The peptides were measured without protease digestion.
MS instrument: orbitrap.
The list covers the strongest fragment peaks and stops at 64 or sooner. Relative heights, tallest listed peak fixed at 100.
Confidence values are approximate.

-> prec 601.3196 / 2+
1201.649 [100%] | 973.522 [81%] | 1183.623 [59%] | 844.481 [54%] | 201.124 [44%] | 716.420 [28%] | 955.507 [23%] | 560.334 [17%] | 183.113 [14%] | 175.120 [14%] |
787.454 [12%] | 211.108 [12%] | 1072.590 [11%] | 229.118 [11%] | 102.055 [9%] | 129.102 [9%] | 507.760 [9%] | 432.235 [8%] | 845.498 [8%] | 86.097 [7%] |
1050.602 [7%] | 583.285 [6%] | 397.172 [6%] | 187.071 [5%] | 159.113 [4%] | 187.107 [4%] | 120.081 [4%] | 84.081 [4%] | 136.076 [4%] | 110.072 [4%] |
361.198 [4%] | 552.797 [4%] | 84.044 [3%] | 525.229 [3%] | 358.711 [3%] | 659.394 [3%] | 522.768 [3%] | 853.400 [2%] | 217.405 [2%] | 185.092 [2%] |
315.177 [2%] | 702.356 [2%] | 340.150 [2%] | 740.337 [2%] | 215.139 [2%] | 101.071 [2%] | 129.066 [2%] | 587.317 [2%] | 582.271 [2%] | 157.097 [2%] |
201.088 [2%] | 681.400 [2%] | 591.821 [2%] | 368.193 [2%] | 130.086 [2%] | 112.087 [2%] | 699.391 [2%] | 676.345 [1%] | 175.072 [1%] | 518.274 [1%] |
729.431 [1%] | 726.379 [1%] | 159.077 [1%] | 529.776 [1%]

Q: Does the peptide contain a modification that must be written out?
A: Modifications to report: none.

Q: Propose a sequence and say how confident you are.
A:
1. EVEGAGVKAWR | confident

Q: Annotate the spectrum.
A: 84.044 = imm(E-H2O) | 84.081 = imm(K-NH3) | 101.071 = int. GA-CO | 102.055 = a1 | 112.087 = imm(R-NH3) | 129.066 = int. GA | 129.102 = int. GV-CO | 157.097 = int. GV | 159.077 = int. EG-CO | 175.120 = y1 | 187.071 = int. EG | 201.124 = a2 | 211.108 = b2-H2O | 229.118 = b2 | 340.150 = b3-H2O | 358.711 = y6++ | 361.198 = y2 | 397.172 = b4-H2O | 432.235 = y3 | 525.229 = b6-H2O | 560.334 = y4 | 659.394 = y5 | 699.391 = y6-NH3 | 716.420 = y6 | 787.454 = y7 | 844.481 = y8 | 955.507 = y9-H2O | 973.522 = y9 | 1072.590 = y10

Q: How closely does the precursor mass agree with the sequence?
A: The calculated value is m/z 601.3198, and the resulting error is -0.4 ppm.

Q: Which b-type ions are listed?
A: b2.

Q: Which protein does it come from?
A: Arrestin domain-containing protein 1 (ARRDC1, Q8N5I2), residues 224 to 234.